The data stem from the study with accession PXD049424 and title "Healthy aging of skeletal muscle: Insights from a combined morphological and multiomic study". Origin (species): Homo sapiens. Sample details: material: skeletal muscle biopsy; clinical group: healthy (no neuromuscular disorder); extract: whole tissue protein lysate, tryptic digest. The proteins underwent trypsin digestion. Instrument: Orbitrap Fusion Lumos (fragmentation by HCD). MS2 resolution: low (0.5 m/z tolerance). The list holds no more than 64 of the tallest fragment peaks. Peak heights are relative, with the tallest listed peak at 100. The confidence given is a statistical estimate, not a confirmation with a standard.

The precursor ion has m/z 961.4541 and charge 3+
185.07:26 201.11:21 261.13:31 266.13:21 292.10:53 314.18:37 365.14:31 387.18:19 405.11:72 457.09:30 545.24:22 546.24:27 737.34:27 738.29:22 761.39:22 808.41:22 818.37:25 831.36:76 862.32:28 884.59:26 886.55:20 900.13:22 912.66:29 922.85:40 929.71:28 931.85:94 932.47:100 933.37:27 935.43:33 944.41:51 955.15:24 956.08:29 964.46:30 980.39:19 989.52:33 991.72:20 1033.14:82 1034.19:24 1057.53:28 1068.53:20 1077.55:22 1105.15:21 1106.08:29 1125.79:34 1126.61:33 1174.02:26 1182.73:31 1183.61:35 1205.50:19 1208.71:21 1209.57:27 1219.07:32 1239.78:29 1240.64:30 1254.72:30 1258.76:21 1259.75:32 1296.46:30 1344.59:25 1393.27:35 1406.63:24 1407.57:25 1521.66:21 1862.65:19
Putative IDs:
#1 MC[+57.0215]LLNWSDPEDDGGSEITGFIIERK 0.99
Modified residues: carbamidomethylation on C2
Molecular formula: C124H192N32O43S2
Theoretical neutral mass: 2881.3262 Da
Bonds covered: 12 of 24
Protein match: Titin (TTN, Q8WZ42)
Location: 16139-16163
Taxon: Homo sapiens
Measured neutral mass: 2881.340 Da
Annotated peaks: 292.10: b2, 387.18: b3-H2O, 405.11: b3, 545.24: y4, 761.39: y14++, 818.37: b6, 862.32: y7, 931.85: y17++, 989.52: y18++, 1033.14: y19++, 1125.79: y20++, 1174.02: y21-H2O++, 1182.73: y21++, 1205.50: y10, 1239.78: y22++, 1296.46: y23++, 1344.59: b11-NH3, 1406.63: y13, 1407.57: y13 M+1, 1521.66: y14